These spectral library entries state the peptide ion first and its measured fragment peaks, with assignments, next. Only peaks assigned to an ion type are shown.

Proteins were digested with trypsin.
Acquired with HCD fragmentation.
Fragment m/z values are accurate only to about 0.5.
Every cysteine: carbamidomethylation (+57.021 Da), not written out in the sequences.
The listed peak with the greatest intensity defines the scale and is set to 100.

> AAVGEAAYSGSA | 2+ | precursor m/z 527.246
115.15 66 a2
136.17 100 imm Y
143.13 40 b2
159.15 38 y2-H2O
177.14 72 y2
234.10 19 y3
242.26 30 b3
303.17 22 y4-H2O
466.27 23 y5-H2O
481.33 21 b6-H2O
484.29 18 y5
499.41 38 b6
570.32 30 b7
733.54 24 b8
Confidence: 99%

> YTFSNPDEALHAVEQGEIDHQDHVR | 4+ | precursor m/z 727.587
175.17 37 y1
237.13 100 a2
265.21 47 b2
396.33 24 y6++
411.36 56 y3
481.26 15 b4-H2O
526.34 18 y4
654.42 34 y5
710.49 17 b6
732.26 30 y12++
766.02 98 y20+++
791.55 31 y6
816.99 47 y14++
833.37 37 b22+++
882.15 87 y23+++
885.82 47 y15++
1042.35 13 y18++
1148.39 65 y20++
1205.53 16 y10 or y21++
Confidence: 99%